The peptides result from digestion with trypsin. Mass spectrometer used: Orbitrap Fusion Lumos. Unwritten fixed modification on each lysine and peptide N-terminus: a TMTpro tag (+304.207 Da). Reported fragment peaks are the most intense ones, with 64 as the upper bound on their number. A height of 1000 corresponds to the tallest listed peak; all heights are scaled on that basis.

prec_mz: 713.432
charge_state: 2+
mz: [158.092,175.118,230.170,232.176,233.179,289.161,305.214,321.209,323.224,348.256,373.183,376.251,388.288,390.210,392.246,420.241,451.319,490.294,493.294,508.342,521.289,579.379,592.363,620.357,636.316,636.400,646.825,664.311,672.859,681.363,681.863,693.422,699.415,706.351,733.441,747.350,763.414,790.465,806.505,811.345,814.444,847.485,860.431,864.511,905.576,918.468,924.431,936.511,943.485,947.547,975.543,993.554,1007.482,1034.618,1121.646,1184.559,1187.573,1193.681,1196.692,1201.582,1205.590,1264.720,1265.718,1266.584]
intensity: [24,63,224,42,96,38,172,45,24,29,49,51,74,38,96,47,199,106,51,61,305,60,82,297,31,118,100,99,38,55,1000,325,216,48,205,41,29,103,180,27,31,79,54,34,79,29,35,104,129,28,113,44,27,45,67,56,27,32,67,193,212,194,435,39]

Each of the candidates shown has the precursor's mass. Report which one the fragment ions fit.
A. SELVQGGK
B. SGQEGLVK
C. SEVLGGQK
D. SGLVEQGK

Which one? C, SEVLGGQK.

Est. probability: 0.99
Fragment matches:
cleaved tag 305.214
b1 392.246
y1 451.319
a2 493.294
b2 521.289
y2 579.379
a3 592.363
b3 620.357
y3 636.400
y4 693.422
b4 733.441
b5 790.465
y5 806.505
b6 847.485
y6 905.576
a7 947.547
b7 975.543
y7 1034.618